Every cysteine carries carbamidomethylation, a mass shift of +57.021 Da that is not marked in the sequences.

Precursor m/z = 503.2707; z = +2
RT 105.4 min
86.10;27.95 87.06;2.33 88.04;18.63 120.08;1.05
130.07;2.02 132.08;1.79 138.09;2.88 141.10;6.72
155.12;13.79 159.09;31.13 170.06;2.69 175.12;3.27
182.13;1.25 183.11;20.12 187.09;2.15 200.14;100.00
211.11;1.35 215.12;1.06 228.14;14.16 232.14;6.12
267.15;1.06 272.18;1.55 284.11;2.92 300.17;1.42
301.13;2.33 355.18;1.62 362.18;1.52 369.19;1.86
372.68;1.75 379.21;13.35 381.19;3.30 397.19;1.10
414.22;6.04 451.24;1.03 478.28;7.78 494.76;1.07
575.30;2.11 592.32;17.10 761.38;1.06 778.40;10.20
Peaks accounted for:
175.12,y1 +R
232.14,y2 +G
379.21,y3 +F
478.28,y4 +V
592.32,y5 +N
778.40,y6 +W
228.14,b2 +NL
414.22,b3 +W
215.12,y2-NH3
362.18,y3-NH3
575.30,y5-NH3
761.38,y6-NH3
381.19,y6-NH3++
211.11,b2-NH3
397.19,b3-NH3
87.06,a1
200.14,a2
494.76,precursor-NH3++
272.18,internal-LW-CO
300.17,internal-LW
301.13,internal-WN
86.10,imm L/I
120.08,imm F
159.09,imm W
Peptide call: NLWNVFGR (prob. 99%)
Modified residues: none
Chemical formula: C47H68N14O11
Monoisotopic mass: 1004.5192 Da
Error: +7.6 ppm
Intensity explained: 76%
Bonds covered: 6 of 7
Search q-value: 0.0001
Precursor neutral mass: 1004.527 Da

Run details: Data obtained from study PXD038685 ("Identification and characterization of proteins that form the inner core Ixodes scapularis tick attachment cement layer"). The study's record names Ixodes scapularis and Oryctolagus cuniculus. Laser-captured cement from skin cryosections extracted in urea buffer, reduced (TCEP), alkylated (iodoacetamide), trypsin-digested in solution; nanoflow reversed-phase C18 LC-MS/MS on Easy NanoLC II with Q Exactive, searched against tick and rabbit proteins. The sample: extract: urea protein extract, trypsin digest. Cleaved with trypsin. Acquired on Q Exactive HF.